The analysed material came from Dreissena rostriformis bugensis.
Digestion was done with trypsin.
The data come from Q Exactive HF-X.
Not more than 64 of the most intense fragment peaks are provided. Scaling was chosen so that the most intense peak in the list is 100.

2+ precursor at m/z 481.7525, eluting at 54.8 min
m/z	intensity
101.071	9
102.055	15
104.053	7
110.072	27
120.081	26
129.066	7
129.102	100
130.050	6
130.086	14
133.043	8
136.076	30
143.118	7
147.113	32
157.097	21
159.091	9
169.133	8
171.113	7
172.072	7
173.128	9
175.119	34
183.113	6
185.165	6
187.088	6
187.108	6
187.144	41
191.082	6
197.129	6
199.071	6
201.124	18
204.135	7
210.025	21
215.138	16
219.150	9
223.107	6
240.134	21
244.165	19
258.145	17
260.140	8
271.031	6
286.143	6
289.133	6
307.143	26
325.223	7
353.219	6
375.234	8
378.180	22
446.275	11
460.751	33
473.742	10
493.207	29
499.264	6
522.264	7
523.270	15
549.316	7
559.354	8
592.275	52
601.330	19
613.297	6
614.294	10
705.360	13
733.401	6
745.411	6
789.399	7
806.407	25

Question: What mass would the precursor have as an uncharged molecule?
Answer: In daltons, 961.490, from (m/z − 1.00728) × 2.

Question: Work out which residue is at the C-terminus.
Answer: Residue: lysine (K).

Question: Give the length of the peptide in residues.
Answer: 9 amino acid residues.

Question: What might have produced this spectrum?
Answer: GVTLVDAC[+57.0215]K
Probability: 99%

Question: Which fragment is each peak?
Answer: y1+ 147.11; y2+ 307.14; y3+ 378.18; y4+ 493.21; y5+ 592.28; y6+ 705.36; y7+ 806.41; b2+ 157.10; b3+ 258.15; y1-NH3+ 130.09; y2-H2O+ 289.13; b3-H2O+ 240.13; b4-H2O+ 353.22; a2+ 129.10; Imm-C(cam) 133.04

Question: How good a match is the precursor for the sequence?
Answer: Expected m/z 481.7524; deviation +0.2 ppm.